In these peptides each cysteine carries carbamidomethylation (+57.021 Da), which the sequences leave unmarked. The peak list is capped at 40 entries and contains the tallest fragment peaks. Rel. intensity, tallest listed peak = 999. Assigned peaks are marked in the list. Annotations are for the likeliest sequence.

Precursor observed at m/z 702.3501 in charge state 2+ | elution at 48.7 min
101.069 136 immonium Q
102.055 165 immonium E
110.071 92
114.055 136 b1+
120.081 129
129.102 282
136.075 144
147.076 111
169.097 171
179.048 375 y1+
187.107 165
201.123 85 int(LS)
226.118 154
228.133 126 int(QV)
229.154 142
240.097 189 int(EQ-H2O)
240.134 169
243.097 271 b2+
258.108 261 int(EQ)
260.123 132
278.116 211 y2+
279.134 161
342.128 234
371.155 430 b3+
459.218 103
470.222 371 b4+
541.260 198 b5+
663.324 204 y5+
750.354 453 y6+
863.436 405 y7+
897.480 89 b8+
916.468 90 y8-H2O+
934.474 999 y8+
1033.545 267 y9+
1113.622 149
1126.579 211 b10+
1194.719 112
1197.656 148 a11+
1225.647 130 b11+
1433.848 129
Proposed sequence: (ac)-AEQVALSRTQVC
Match confidence: 99%
Formula: C57H98N18O21S; Backbone bonds with an ion: 10 of 11; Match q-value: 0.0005; From protein: Glucose-6-phosphate 1-dehydrogenase X (G6pdx, Q00612); Species: Mus musculus; Measured neutral mass: 1402.686 Da; Order taken from the database: T9-Q10

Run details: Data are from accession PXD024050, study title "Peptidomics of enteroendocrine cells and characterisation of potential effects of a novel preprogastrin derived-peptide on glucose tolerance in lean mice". Species of origin: Mus musculus. The samples were not digested with a protease. Recorded on Q Exactive.